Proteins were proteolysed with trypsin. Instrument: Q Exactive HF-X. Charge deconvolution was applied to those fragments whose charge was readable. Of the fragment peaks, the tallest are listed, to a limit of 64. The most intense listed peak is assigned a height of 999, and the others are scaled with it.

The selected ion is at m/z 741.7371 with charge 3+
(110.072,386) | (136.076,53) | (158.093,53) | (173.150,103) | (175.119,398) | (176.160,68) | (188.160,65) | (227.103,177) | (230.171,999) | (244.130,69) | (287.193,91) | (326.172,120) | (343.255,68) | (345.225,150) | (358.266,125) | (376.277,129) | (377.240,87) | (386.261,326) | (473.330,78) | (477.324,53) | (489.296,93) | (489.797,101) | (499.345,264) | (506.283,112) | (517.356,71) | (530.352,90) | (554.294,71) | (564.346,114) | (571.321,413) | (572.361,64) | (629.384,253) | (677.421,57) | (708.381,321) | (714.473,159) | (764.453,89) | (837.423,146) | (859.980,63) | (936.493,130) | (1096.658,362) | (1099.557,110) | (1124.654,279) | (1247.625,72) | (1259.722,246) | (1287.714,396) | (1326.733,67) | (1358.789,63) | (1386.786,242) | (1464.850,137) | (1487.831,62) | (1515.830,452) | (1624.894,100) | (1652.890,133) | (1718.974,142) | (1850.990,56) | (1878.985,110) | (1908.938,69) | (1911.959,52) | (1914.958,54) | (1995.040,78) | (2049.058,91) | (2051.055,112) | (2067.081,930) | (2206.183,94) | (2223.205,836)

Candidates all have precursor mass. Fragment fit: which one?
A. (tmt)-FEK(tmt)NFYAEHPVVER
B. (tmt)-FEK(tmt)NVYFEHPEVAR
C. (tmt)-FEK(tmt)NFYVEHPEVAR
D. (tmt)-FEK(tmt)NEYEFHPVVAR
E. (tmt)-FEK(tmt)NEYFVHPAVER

The answer is C.

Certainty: very high
Labelled peaks:
* 110.072 = imm H
* 136.076 = imm Y
* 158.093 = y1-17
* 175.119 = y1
* 230.171 = intact tag
* 326.172 = int PEV
* 345.225 = y3
* 377.240 = b1
* 489.296 = b4(2+)
* 489.797 = b4(2+) isotope
* 506.283 = b2
* 554.294 = y5-17
* 571.321 = y5
* 708.381 = y6
* 837.423 = y7
* 936.493 = y8
* 1096.658 = a5
* 1099.557 = y9
* 1124.654 = b5
* 1259.722 = a6
* 1287.714 = b6
* 1358.789 = a7
* 1386.786 = b7
* 1487.831 = a8
* 1515.830 = b8
* 1624.894 = a9
* 1652.890 = b9
* 1850.990 = a11
* 1878.985 = b11
* 2223.205 = prec